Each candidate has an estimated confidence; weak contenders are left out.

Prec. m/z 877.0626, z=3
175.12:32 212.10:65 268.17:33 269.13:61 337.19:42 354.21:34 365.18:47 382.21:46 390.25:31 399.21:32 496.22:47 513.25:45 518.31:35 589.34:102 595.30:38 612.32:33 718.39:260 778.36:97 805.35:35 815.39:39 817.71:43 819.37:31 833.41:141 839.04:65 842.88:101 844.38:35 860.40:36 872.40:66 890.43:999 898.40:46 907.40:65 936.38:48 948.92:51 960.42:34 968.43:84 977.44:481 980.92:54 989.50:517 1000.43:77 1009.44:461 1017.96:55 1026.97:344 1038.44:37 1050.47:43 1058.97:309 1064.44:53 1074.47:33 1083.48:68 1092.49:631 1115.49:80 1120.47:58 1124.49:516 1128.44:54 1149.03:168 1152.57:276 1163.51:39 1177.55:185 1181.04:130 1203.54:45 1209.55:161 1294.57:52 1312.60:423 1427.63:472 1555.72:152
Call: NPGIMVGM[Oxidation]EEKDC[Carbamidomethyl]YVGDEAQSKR (firm, 99%)
PTMs: oxidation on M8 and carbamidomethylation on C13
Chemical formula: C107H173N31O40S3
Monoisotopic mass: 2628.1618 Da
Precursor error: +1.6 ppm
Backbone bonds with an ion: 21 of 22
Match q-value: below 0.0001
Protein: Actin (ACT1, P53476)
Organism: Toxoplasma gondii
Observed mass: 2628.166 Da
Stretches of unproven order: S21-K22
Explained peaks:
m/z 890.43: y8
m/z 1092.49: y19-CH4SO++
m/z 989.50: y9
m/z 1124.49: y19++
m/z 977.44: y17-CH4SO++
m/z 1427.63: y12
m/z 1009.44: y17++
m/z 1312.60: y11
m/z 1026.97: y18-CH4SO++
m/z 1058.97: y18++
m/z 1152.57: y10
m/z 718.39: y6
m/z 1177.55: y21-CH4SO++
m/z 1149.03: y20-CH4SO++
m/z 1209.55: y21++
m/z 1555.72: y13
m/z 833.41: y7
m/z 1181.04: y20++
m/z 589.34: y5
m/z 842.88: y14++
m/z 778.36: y13++
m/z 1115.49: y19-H2O++
m/z 1000.43: y17-H2O++
m/z 212.10: b2
m/z 839.04: y22+++
m/z 907.40: y15++
m/z 269.13: b3
m/z 1120.47: b20++
m/z 980.92: y16++
m/z 948.92: y16-CH4SO++
m/z 365.18: b4-NH3
m/z 496.22: b5-NH3
m/z 898.40: y15-H2O++
m/z 382.21: b4
m/z 513.25: b5
m/z 595.30: b6-NH3
m/z 518.31: y4
m/z 354.21: a4
m/z 612.32: b6
m/z 268.17: internal-PGI
m/z 399.21: internal-PGIM
m/z 175.12: y1
m/z 390.25: y3

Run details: Species listed for the study: Homo sapiens and Toxoplasma gondii RH. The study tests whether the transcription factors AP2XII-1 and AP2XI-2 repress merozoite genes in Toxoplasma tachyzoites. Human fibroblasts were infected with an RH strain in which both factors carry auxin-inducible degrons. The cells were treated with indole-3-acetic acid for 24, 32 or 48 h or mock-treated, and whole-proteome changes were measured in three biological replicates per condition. Recorded for this sample: strain: RH AP2XII-1 mAID / AP2XI-2 mAID; material: infected human foreskin fibroblast cells; genotype: AP2XII-1 and AP2XI-2 conditional double knockdown (auxin-inducible degron); treatment: indole-3-acetic acid (AP2 depletion); time: 48 h; medium: DMEM with 10% fetal bovine serum. The digesting enzyme was trypsin. The measurements were made on Q Exactive HF.